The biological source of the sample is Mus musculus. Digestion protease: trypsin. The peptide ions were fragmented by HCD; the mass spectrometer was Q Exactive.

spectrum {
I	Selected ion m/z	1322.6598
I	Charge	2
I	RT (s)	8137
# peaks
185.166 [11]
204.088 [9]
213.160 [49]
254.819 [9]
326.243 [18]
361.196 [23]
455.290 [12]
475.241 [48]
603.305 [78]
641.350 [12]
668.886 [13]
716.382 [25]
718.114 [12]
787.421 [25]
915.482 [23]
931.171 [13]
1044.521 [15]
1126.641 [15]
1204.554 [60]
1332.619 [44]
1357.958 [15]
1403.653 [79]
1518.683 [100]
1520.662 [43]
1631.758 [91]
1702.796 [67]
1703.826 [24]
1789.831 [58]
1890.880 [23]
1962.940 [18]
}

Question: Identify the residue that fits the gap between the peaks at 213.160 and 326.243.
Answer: The interval measures 113.083 and matches leucine or isoleucine (L/I), residue mass 113.084.

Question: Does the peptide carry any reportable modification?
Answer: Yep: carbamidomethylation on C15.

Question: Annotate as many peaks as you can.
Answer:
- y2, 361.196
- y3, 475.241
- y4, 603.305
- y5, 716.382
- y6, 787.421
- y7, 915.482
- y8, 1044.521
- y9, 1204.554
- y10, 1332.619
- y11, 1403.653
- y12, 1518.683
- y13, 1631.758
- y14, 1702.796
- y15, 1789.831
- y16, 1890.880
- b2, 213.160
- b3, 326.243
- b11, 1126.641
- a2, 185.166

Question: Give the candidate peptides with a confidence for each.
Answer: VLILDEATSALDAQC(cam)EQALQNWR
Estimated probability: 99%

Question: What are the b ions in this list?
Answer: b2, b3 and b11.